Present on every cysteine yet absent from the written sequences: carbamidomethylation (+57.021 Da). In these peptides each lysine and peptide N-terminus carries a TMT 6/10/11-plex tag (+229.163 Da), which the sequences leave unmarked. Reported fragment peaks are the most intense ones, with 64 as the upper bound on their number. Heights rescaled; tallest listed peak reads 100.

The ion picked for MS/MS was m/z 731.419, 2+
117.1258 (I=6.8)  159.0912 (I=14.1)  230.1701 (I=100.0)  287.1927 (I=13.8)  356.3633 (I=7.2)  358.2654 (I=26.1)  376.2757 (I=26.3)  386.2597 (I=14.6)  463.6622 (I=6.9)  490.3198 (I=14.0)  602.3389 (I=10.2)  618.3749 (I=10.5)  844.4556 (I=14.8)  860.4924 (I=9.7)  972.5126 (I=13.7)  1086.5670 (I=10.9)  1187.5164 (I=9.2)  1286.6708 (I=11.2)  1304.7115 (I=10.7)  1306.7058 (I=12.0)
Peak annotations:
  376.2757 y1
  490.3198 y2
  618.3749 y3
  860.4924 y5
  287.1927 b1
  386.2597 b2
  602.3389 b4
  844.4556 b6
  972.5126 b7
  1086.5670 b8
  358.2654 a2
  230.1701 intact tag
Putative IDs:
#1 GVSEELQNK 0.99
Mods: only the fixed ones | Calculated mass: 1460.8241 Da | Explained intensity: 77% | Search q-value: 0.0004 | Protein match: Tyrosine-protein kinase Mer (MERTK, Q12866) | Species: Homo sapiens | Peptide ends: one end was not made by the enzyme | Order taken from the database: S3-E4, E5-L6

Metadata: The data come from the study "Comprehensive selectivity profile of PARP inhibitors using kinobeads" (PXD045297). The sample originates from Homo sapiens. Kinobeads competition pull-down with PARP inhibitors (olaparib, talazoparib, niraparib) in a lysate mix of human cell lines and placenta, in a 9-point dose-response with TMT quantification. The aim is to find kinase off-targets of each inhibitor. Conditions of this sample: material: lysate mix of HEK293, K-562, HepG2 cells and placenta; method: kinobeads pull-down, TMT labelled. Digest: trypsin.